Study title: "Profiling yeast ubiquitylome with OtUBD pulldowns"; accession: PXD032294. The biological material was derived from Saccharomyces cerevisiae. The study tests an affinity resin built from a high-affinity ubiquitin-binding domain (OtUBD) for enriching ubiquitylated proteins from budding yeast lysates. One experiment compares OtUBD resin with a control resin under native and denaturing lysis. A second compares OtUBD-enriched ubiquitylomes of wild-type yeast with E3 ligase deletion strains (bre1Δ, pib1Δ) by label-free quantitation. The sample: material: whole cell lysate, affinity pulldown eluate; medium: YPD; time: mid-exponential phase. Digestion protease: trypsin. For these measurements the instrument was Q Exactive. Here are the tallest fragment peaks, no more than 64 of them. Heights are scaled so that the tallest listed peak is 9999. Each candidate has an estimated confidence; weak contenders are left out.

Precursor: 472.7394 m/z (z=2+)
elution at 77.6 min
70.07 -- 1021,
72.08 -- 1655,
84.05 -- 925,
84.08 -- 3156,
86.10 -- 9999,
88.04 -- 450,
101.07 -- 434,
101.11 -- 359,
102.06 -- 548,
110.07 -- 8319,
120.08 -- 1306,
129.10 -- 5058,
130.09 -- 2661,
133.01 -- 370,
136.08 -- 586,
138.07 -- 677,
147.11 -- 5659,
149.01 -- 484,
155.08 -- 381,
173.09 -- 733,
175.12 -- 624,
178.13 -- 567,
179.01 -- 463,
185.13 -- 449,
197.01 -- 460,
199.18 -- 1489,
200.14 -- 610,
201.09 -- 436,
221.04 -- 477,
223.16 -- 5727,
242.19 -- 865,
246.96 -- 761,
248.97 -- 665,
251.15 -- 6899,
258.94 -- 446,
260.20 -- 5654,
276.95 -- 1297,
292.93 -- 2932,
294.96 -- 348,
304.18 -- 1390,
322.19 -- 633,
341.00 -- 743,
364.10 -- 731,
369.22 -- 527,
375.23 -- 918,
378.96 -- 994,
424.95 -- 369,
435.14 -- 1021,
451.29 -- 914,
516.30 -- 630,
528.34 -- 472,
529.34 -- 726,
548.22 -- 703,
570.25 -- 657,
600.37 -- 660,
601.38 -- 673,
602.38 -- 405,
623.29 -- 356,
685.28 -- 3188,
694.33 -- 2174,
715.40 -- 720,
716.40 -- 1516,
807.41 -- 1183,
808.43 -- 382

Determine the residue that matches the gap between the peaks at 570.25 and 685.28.
The gap equals 115.03 and corresponds to aspartate (D), which has a residue mass of 115.03.

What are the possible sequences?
{"HLAC[Methylthio]VDLK": "very strong"}

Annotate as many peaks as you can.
{"y1": 147.11, "y2": 260.20, "y3": 375.23, "y5": 623.29, "y6": 694.33, "y7": 807.41, "b2": 251.15, "b3": 322.19, "b5": 570.25, "b6": 685.28, "y1-H2O": 129.10, "y1-NH3": 130.09, "y2-H2O": 242.19, "b3-H2O": 304.18, "a2": 223.16, "int. LA": 185.13, "int. AC[Methylthio]": 221.04, "int. C[Methylthio]VD": 364.10, "int. AC[Methylthio]VD": 435.14, "imm. V": 72.08, "imm. K-NH3": 84.08, "imm. L/I": 86.10, "imm. D": 88.04, "imm. K": 101.11, "imm. H": 110.07}

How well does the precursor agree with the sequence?
The error is +2.4 ppm, given a calculated m/z of 472.7382.

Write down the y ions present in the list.
y1, y2, y3, y5, y6 and y7.

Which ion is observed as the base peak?
At m/z 86.10 the ion is imm. L/I, which denotes the immonium ion of leucine or isoleucine.

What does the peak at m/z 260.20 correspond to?
The peak at m/z 260.20 is the ion y2, which here means the last 2 residues (LK), charge 1+.